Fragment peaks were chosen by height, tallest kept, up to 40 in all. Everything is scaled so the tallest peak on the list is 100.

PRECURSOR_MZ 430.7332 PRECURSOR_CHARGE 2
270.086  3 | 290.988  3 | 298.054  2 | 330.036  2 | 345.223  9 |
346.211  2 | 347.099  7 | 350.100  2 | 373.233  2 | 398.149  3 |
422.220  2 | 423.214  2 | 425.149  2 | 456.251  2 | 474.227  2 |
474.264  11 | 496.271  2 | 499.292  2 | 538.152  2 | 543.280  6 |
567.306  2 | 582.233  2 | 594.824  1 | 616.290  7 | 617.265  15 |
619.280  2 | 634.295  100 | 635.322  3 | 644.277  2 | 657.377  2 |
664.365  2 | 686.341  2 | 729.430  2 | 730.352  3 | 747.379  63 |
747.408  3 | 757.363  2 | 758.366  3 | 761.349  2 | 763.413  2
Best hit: ILC[Carbamidomethyl]EGLR, probability 0.98
Modified residues: carbamidomethylation on C3
Molecular formula: C36H65N11O11S
Calculated mass: 859.4586 Da
Precursor error: -7.8 ppm
Intensity explained: 76%
Bond coverage: 4 of 6
Precursor neutral mass: 859.452 Da
Order not fixed by the main ion series: G5-R7
Peak identities:
634.295	y5
747.379	y6
617.265	y5-NH3
474.264	y4
345.223	y3
616.290	y5-H2O
347.099	int. C[Carbamidomethyl]EG
730.352	y6-NH3
422.220	prec-NH3(2+)
456.251	y4-H2O

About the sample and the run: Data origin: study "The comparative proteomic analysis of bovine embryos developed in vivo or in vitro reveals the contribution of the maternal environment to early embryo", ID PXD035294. The sample was prepared from Bos taurus. Cleavage enzyme: trypsin. These spectra were measured on timsTOF.